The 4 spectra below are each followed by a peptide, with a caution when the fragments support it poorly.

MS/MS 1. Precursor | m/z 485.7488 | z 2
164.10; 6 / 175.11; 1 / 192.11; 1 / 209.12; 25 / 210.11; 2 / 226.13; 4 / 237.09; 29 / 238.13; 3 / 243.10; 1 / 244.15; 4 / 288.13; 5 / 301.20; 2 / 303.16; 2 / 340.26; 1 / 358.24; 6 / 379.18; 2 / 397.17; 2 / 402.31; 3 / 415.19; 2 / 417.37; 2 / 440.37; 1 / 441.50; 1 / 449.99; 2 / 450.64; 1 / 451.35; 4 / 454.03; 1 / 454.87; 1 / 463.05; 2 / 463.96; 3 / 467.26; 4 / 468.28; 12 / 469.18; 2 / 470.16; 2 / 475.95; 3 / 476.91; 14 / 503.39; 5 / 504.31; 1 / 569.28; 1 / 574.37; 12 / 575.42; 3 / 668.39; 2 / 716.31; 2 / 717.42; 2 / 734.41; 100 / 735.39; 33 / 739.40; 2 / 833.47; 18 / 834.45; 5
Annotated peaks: 175.11 -> y1; 209.12 -> a2; 237.09 -> b2; 397.17 -> b3; 402.31 -> y4; 417.37 -> y8^2; 468.28 -> b4; 469.18 -> b4+i; 476.91 -> precursor-H2O^2; 503.39 -> y5; 504.31 -> y5+i; 569.28 -> b5; 574.37 -> y6; 575.42 -> y6+i; 668.39 -> b6; 734.41 -> y7; 735.39 -> y7+i; 739.40 -> b7; 833.47 -> y8; 834.45 -> y8+i
Likeliest peptide: HVC(+57.02)ATVAGR - 99%
Modified residues: carbamidomethylation on C3
Precursor error: +1.7 ppm
From protein: Probable M18 family aminopeptidase 2 (apeB, P9WHT1)
Measured neutral mass: 969.483 Da

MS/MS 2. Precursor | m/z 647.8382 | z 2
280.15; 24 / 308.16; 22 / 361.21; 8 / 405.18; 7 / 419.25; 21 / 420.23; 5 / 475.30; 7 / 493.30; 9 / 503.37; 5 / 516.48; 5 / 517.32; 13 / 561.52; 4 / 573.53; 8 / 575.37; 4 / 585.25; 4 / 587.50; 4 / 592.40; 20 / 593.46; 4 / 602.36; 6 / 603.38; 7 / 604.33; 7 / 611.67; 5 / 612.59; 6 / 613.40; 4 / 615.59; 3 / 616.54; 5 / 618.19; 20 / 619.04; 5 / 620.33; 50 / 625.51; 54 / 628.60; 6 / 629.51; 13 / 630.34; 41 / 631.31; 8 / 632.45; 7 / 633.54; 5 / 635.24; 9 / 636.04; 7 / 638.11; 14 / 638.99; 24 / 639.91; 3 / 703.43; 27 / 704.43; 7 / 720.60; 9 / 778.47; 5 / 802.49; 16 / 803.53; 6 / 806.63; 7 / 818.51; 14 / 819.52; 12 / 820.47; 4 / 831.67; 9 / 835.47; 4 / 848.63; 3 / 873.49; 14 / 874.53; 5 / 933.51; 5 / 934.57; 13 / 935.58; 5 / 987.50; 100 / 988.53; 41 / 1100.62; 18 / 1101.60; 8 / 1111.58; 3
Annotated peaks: 280.15 -> a2; 308.16 -> b2; 361.21 -> y3; 405.18 -> b3-NH3; 475.30 -> b4-H2O; 493.30 -> b4; 517.32 -> y5; 575.37 -> b5-NH3; 592.40 -> b5; 593.46 -> b5+i; 638.99 -> precursor-H2O^2; 703.43 -> y6; 704.43 -> y6+i; 778.47 -> b6; 802.49 -> y7; 803.53 -> y7+i; 818.51 -> b7-NH3; 835.47 -> b7; 873.49 -> y8; 874.53 -> y8+i; 934.57 -> b8; 935.58 -> b8+i; 987.50 -> y9; 988.53 -> y9+i; 1100.62 -> y10; 1101.60 -> y10+i
Likeliest peptide: H(+57.02)INAVWGVGER - 65%; alternatively (+57.02)-HINAVWGVGER - 25%
The fragments leave the site open.
From protein: Probable M18 family aminopeptidase 2 (apeB, P9WHT1)
Measured neutral mass: 1293.662 Da

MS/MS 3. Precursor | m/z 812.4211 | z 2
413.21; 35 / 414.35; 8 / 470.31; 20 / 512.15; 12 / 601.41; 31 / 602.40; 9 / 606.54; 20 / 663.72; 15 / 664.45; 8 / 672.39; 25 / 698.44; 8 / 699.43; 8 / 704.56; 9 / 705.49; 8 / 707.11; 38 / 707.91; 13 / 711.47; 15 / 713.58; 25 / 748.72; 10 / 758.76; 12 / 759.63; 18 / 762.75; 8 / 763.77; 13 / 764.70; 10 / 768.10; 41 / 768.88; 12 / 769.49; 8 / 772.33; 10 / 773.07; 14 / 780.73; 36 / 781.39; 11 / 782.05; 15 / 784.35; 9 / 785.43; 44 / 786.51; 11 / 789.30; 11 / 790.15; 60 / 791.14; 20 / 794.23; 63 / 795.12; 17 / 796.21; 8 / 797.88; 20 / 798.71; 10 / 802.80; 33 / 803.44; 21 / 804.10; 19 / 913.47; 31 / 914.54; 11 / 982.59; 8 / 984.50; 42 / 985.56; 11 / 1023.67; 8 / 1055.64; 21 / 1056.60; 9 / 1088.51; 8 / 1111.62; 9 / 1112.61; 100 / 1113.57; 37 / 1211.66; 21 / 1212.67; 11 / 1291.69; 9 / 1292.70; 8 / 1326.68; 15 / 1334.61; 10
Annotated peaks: 413.21 -> b4; 414.35 -> b4+i; 470.31 -> y4; 601.41 -> y5; 602.40 -> y5+i; 606.54 -> y12^2; 672.39 -> y6; 711.47 -> b8; 713.58 -> y14^2; 785.43 -> y7; 786.51 -> y7+i; 803.44 -> precursor-H2O^2; 913.47 -> y8; 914.54 -> y8+i; 984.50 -> y9; 985.56 -> y9+i; 1023.67 -> b11; 1055.64 -> y10; 1056.60 -> y10+i; 1112.61 -> y11; 1113.57 -> y11+i; 1211.66 -> y12; 1212.67 -> y12+i; 1291.69 -> b13; 1292.70 -> b13+i; 1326.68 -> y13
Likeliest peptide: PTVDVGAAQLAMHSAR - 99%
Modified residues: none
Precursor error: +4.8 ppm
From protein: Probable M18 family aminopeptidase 2 (apeB, P9WHT1)
Measured neutral mass: 1622.828 Da

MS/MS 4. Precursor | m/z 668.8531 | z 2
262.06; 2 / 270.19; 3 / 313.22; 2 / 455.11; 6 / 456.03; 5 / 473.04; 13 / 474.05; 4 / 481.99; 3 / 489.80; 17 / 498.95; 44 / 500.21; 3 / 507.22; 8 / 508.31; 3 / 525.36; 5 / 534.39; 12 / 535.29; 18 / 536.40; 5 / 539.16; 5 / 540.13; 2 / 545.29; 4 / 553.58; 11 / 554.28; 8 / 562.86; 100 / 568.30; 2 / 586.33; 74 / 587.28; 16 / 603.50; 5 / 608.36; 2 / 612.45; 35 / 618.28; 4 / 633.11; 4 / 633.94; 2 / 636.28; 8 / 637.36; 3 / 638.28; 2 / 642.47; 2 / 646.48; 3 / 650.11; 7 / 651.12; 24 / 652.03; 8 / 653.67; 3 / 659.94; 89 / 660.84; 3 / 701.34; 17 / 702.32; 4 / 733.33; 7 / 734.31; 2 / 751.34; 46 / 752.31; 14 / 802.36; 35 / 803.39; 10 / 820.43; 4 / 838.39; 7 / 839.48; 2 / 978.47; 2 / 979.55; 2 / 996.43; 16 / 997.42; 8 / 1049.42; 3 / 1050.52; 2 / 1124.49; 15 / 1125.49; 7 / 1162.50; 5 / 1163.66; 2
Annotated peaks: 313.22 -> a4; 489.80 -> y8-H2O^2; 498.95 -> y8^2; 507.22 -> a5; 534.39 -> y9^2; 535.29 -> b5; 536.40 -> b5+i; 562.86 -> y10^2; 568.30 -> y5-H2O; 586.33 -> y5; 587.28 -> y5+i; 612.45 -> y11^2; 618.28 -> b6-H2O; 636.28 -> b6; 637.36 -> b6+i; 659.94 -> precursor-H2O^2; 701.34 -> y6; 702.32 -> y6+i; 733.33 -> b7-H2O; 734.31 -> b7-H2O+i; 751.34 -> b7; 752.31 -> b7+i; 802.36 -> y7; 803.39 -> y7+i; 820.43 -> b8-H2O; 838.39 -> b8; 839.48 -> b8+i; 978.47 -> y8-H2O; 979.55 -> y8-H2O+i; 996.43 -> y8; 997.42 -> y8+i; 1049.42 -> b10; 1124.49 -> y10; 1125.49 -> y10+i; 1162.50 -> b11; 1163.66 -> b11+i
Likeliest peptide: IVGAH(+57.02)TDSPNLR - 90%
Modified residues: carbamidomethylation on H5
Precursor error: +1.6 ppm
From protein: Probable M18 family aminopeptidase 2 (apeB, P9WHT1)
Measured neutral mass: 1335.692 Da

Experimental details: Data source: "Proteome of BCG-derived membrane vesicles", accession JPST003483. Species: Mycobacterium tuberculosis variant bovis BCG. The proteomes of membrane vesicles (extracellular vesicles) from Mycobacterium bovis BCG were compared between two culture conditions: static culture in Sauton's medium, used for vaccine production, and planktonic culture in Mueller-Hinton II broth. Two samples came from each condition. Digest: trypsin. Measured on LTQ Orbitrap Velos Pro. Expect fragment mass errors of up to 0.5 m/z.